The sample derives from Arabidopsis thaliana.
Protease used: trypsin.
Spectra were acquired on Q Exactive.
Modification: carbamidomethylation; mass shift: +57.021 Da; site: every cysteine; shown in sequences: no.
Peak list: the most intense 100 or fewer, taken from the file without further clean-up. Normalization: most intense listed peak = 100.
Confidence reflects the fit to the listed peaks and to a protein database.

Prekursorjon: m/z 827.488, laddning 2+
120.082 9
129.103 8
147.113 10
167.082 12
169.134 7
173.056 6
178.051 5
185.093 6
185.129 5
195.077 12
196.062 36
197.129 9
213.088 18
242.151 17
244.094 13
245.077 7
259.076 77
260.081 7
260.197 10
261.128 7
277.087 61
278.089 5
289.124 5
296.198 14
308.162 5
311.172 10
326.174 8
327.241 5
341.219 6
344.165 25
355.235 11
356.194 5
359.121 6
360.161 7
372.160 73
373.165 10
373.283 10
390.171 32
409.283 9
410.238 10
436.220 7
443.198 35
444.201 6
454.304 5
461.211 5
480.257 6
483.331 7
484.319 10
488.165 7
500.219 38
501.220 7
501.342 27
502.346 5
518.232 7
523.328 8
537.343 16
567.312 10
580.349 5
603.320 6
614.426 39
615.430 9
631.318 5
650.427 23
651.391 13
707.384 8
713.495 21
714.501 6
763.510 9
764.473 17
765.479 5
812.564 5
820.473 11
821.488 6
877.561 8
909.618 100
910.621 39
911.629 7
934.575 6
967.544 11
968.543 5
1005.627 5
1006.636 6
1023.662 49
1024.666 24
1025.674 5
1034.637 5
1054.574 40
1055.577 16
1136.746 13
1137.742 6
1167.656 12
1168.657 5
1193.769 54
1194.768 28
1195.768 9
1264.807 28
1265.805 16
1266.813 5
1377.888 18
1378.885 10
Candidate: EM(ox)LAGLNPVVIQLLK (confident)
Modifications: oxidation on M2; Formula: C75H132N18O21S; Theoretical neutral mass: 1652.9535 Da; Matched intensity: 74%; Bond coverage: 13 of 14; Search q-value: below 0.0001; Measured neutral mass: 1652.961 Da; Order not shown by the fragments: E1-M2
Peak labels: 129.103 y1-H2O; 147.113 y1; 169.134 PV-CO internal; 185.129 LA internal; 197.129 PV internal; 213.088 b2-CH4SO; 242.151 IQ internal; 259.076 b2-H2O; 260.081 b2-H2O isotope; 260.197 y2; 261.128 M(ox)L internal; 277.087 b2; 278.089 b2 isotope; 296.198 PVV internal; 311.172 NPV internal; 326.174 b3-CH4SO; 341.219 VIQ internal; 355.235 IQL internal; 356.194 AGLN internal; 372.160 b3-H2O; 373.165 b3-H2O isotope; 373.283 y3; 390.171 b3; 409.283 PVVI internal; 443.198 b4-H2O; 444.201 b4-H2O isotope; 454.304 VIQL internal; 461.211 b4; 483.331 y4-H2O; 484.319 y4-NH3; 500.219 b5-H2O; 501.220 b5-H2O isotope; 501.342 y4; 502.346 y4 isotope; 518.232 b5; 537.343 PVVIQ internal; 603.320 a6; 614.426 y5; 615.430 y5 isotope; 631.318 b6; 650.427 PVVIQL internal; 713.495 y6; 714.501 y6 isotope; 812.564 y7; 909.618 y8; 910.621 y8 isotope; 911.629 y8 2nd isotope; 1006.636 y9-NH3; 1023.662 y9; 1024.666 y9 isotope; 1025.674 y9 2nd isotope; 1136.746 y10; 1137.742 y10 isotope; 1193.769 y11; 1194.768 y11 isotope; 1195.768 y11 2nd isotope; 1264.807 y12; 1265.805 y12 isotope; 1266.813 y12 2nd isotope; 1377.888 y13; 1378.885 y13 isotope